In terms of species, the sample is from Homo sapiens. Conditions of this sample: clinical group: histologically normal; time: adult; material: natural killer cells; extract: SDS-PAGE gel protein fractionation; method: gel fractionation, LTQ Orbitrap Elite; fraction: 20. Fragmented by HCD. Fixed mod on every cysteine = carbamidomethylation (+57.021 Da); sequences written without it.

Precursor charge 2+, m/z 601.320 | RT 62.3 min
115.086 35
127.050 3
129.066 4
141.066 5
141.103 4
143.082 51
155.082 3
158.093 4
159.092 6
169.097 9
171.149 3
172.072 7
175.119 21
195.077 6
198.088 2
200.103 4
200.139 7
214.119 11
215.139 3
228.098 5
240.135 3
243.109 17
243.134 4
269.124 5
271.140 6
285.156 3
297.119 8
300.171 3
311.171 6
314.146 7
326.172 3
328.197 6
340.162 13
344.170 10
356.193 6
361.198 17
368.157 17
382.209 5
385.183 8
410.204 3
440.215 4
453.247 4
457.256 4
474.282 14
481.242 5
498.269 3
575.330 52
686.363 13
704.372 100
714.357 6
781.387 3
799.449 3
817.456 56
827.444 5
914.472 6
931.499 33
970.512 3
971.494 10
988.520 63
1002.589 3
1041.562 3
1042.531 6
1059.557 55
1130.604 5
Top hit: AAAGNIETLWR, confident
Modifications: none | Chemical formula: C53H84N16O16 | Share of listed intensity explained: 84% | Bond coverage: 10 of 10 | Protein match: Cathepsin W (CTSW, P56202) | Position in protein: 157-167
Interpreted peaks: y5 at 704.372 | y8 at 988.520 | y6 at 817.456 | y9 at 1059.557 | y4 at 575.330 | b2 at 143.082 | a2 at 115.086 | y7 at 931.499 | y1 at 175.119 | b5-NH3 at 368.157 | internal AGN at 243.109 | y2 at 361.198 | y3 at 474.282 | y5-H2O at 686.363 | b3 at 214.119 | y2-NH3 at 344.170 | y8-NH3 at 971.494 | b5 at 385.183 | internal AAGN at 314.146 | internal GN at 172.072 | internal AGNI at 356.193 | b4 at 271.140 | y7-NH3 at 914.472 | y9-NH3 at 1042.531 | imm(W) at 159.092 | y10 at 1130.604 | b6-NH3 at 481.242 | internal AG at 129.066 | y1-NH3 at 158.093 | internal AAG at 200.103 | internal IE at 243.134 | y3-NH3 at 457.256 | internal GNI at 285.156 | internal LW at 300.171 | b6 at 498.269 | y6-H2O at 799.449 | y8-H2O at 970.512 | internal TL at 215.139